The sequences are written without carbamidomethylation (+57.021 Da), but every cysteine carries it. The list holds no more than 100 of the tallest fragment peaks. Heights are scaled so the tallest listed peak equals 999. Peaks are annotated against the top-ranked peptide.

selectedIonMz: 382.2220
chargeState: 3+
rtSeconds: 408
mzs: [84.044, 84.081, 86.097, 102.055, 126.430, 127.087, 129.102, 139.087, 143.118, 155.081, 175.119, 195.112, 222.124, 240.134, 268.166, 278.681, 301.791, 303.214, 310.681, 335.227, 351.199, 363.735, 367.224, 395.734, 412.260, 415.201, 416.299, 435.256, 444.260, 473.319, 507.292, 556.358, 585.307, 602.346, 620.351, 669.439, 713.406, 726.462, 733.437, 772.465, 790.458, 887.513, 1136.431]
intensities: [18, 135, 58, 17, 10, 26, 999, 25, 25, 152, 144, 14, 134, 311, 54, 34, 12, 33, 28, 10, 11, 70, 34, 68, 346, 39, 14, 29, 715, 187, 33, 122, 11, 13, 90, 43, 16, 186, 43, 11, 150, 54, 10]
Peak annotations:
imm E-18	84.044
imm K-17	84.081
imm L/I	86.097
a1	102.055
int(PG-28)	127.087
int(PG)	155.081
y1	175.119
b2-18	240.134
int(PGL)	268.166
y5-64^2+	278.681
y2	303.214
y5^2+	310.681
y7-64^2+	363.735
y6^2+	367.224
y7^2+	395.734
y8-64^2+	412.260
int(PGLM[+15.9949])	415.201
y3	416.299
y8^2+	444.260
y4	473.319
b5-18	507.292
y5-64	556.358
int(PGLM[+15.9949]GL)	585.307
y5	620.351
y6-64	669.439
y7-64	726.462
y6	733.437
y7	790.458
y8	887.513
Putative IDs:
- EKPGLM[+15.9949]GLKR, 0.99
Modified residues: oxidation on M6
Monoisotopic mass: 1143.6434 Da
Matched intensity: 71%
Backbone bonds with an ion: 8 of 9
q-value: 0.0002
From protein: Glutathione peroxidase (SMACR_06594, A0A8S8ZXK0)
Organism: Sordaria macrospora
Observed mass: 1143.644 Da
Specificity: one end was not made by the enzyme
Residues the ladder does not order: E1-K2

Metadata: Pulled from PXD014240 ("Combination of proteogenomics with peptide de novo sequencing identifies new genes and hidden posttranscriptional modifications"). Organism(s): Sordaria macrospora. Conditions of this sample: strain: R19027 (wild type); genotype: wild type; genome: PRJNA391581; material: mycelium; time: 7 days; medium: BMM liquid medium; method: trypsin digestion, pH 8. Enzyme used for proteolysis: trypsin.